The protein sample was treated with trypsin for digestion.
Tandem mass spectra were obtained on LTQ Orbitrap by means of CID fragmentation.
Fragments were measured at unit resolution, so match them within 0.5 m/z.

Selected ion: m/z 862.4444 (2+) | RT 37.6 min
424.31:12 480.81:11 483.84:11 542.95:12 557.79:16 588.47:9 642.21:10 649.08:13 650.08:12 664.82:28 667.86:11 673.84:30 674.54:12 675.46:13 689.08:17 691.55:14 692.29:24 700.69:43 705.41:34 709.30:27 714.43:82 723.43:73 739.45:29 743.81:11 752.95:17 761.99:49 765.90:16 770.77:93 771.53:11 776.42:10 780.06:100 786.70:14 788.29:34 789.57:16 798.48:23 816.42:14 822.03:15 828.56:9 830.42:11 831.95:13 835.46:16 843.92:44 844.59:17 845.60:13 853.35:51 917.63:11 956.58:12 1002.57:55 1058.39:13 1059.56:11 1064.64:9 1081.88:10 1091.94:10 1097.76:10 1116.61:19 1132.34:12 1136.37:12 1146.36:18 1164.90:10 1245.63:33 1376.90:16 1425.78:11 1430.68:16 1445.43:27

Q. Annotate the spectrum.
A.
y8+	835.46
y10+	1064.64
b8+	788.29
b10+	1002.57
b12+	1116.61
b13+	1245.63
b15++	723.43
b16++	780.06
b7-H2O+	642.21
precursor-H2O++	853.35

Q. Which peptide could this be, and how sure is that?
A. VGSGETEKTLGGETVLF
Confidence: near certain, 99%

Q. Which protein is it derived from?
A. Acetyl-CoA decarbonylase/synthase complex subunit gamma (FXB42_03305, A0A5D0WUF0, Acetobacterium wieringae), residues 66 to 82.